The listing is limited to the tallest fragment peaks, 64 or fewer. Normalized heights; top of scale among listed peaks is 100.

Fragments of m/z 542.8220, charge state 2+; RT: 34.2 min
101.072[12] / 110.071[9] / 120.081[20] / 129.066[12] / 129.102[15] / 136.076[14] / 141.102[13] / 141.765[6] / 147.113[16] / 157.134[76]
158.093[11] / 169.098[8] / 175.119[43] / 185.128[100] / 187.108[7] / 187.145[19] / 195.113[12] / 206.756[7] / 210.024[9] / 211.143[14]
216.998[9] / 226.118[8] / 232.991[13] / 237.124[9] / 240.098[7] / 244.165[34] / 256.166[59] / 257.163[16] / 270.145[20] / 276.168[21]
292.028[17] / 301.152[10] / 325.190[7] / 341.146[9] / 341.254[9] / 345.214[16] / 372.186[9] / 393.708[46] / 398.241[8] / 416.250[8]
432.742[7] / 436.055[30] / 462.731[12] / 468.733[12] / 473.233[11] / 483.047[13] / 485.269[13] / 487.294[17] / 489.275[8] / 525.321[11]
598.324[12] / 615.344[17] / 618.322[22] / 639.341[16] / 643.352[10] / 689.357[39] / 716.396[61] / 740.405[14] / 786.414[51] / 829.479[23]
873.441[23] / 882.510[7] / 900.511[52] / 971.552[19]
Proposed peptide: LAALTQAATPK
Posterior probability: 99%
Monoisotopic mass: 1083.6288 Da
Explained intensity: 47%
Bond coverage: 10 of 10
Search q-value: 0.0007
Matched peaks: 101.07 = imm. Q, 129.10 = y1-H2O, 147.11 = y1, 157.13 = a2, 185.13 = b2, 244.17 = y2, 256.17 = b3, 270.15 = internal-ATP, 301.15 = internal-TQA, 345.21 = y3, 372.19 = internal-TQAA, 398.24 = y4-H2O, 416.25 = y4, 487.29 = y5, 598.32 = y6-NH3, 615.34 = y6, 716.40 = y7, 829.48 = y8, 882.51 = y9-H2O, 900.51 = y9, 971.55 = y10

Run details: The peptides result from digestion with trypsin.